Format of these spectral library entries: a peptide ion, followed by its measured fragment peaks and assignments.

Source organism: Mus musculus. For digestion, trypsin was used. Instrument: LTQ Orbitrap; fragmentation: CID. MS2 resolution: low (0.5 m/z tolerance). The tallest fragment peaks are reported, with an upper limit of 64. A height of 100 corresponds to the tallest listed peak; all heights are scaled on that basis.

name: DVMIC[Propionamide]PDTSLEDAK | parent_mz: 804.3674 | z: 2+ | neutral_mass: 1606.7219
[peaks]
> 301.39 6.52%
> 302.26 1.59%
> 333.33 1.77%
> 346.33 19.59% (b3)
> 347.27 2.45%
> 372.55 1.39%
> 389.33 1.94%
> 419.40 2.05%
> 431.23 4.55% (a4)
> 459.33 19.82% (b4)
> 460.42 5.57% (b4+i)
> 462.32 1.65%
> 488.31 1.45%
> 510.34 2.46%
> 516.28 2.40%
> 520.33 1.98%
> 528.49 3.52%
> 575.59 13.16% (y5 or y10²⁺)
> 576.49 1.39%
> 587.12 1.93%
> 588.34 1.82%
> 605.37 8.98% (a5)
> 615.42 4.72% (b5-H2O)
> 632.09 24.04% (y11²⁺)
> 633.37 29.08% (b5)
> 634.50 5.66% (b5+i)
> 656.59 1.78%
> 661.66 3.12%
> 662.36 2.33% (y6)
> 687.31 1.44%
> 697.65 48.61% (y12²⁺)
> 698.68 4.75%
> 717.64 1.80%
> 760.08 1.45%
> 767.33 1.69%
> 768.56 3.90%
> 781.10 2.97%
> 795.34 3.23% (prec-H2O²⁺)
> 795.97 1.46%
> 877.34 4.71%
> 879.08 1.39%
> 933.72 1.66%
> 946.42 2.82% (b8)
> 957.65 1.82%
> 958.71 1.68%
> 975.61 91.36% (y9)
> 976.61 50.15% (y9+i)
> 977.61 11.90%
> 989.93 1.63%
> 998.19 3.37%
> 1128.44 1.83%
> 1131.64 1.62%
> 1132.79 1.42%
> 1146.61 2.14% (b10)
> 1149.55 100.00% (y10)
> 1150.58 55.47% (y10+i)
> 1151.64 10.39%
> 1262.61 10.41% (y11)
> 1263.73 4.86% (y11+i)
> 1264.74 3.14%
> 1275.88 1.94%
> 1393.77 2.06% (y12)
> 1394.86 1.49% (y12+i)
> 1462.57 1.51%
//
Assignment confidence: high, 90%